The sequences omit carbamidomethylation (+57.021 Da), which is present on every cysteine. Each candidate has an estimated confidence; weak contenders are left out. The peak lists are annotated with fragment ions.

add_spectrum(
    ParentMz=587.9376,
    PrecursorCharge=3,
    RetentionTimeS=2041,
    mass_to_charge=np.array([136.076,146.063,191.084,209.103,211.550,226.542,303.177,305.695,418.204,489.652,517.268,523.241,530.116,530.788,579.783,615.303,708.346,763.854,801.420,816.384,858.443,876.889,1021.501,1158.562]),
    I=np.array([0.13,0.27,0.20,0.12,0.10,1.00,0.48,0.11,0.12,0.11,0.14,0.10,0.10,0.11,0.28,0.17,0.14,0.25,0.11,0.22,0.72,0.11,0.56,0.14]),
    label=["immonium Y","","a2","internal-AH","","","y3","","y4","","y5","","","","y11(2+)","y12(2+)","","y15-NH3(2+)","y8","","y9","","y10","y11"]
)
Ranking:
1. MSQADAHYGGNLVDGAR - 0.99
Chemical formula: C72H112N24O26S
Precursor mass error: +0.5 ppm
Bonds covered: 8 of 16
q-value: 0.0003
Order taken from the database: M1-D5, G10-L12, G15-R17

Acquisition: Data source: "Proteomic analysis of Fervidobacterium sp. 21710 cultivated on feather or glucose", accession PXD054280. Sample conditions: organism: Fervidobacterium sp; strain: DSM 21710; genome: CP126500. Cleaved with trypsin. Note that the instrument was Orbitrap Exploris 480.